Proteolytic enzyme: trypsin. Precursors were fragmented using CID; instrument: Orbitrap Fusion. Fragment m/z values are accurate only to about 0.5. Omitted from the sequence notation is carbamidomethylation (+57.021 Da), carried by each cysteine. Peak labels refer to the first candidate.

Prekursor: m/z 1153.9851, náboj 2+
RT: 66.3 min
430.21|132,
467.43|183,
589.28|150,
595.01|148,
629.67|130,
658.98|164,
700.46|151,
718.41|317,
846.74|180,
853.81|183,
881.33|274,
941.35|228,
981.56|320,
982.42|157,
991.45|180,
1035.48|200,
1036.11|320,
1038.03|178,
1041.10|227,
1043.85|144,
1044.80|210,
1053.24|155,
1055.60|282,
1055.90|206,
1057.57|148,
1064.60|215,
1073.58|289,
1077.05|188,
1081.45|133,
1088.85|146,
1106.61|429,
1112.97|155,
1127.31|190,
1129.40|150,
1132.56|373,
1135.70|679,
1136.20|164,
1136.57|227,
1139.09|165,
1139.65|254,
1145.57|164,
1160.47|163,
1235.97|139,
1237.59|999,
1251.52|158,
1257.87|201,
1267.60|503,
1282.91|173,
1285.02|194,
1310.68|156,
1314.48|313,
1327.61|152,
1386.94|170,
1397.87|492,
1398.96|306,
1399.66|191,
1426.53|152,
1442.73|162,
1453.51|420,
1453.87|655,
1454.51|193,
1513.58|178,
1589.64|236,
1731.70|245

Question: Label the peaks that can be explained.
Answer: 589.28 = y5, 718.41 = y6 +E, 881.33 = y7 +Y, 1237.59 = y11, 1453.87 = y13 +SE, 1731.70 = y15 +DY, 941.35 = b8, 1426.53 = b13, 1589.64 = b14 +Y, 1035.48 = y9-H2O, 1036.11 = y18-H2O^2+, 430.21 = b4-H2O, 1053.24 = b9-NH3 or y9

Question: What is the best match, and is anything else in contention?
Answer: AFDNQDYSESPATYEQTNAR, very strong, 99%

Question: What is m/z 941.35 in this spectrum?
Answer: You are looking at b8 at m/z 941.35, which corresponds to the first 8 residues (AFDNQDYS), charge 1+.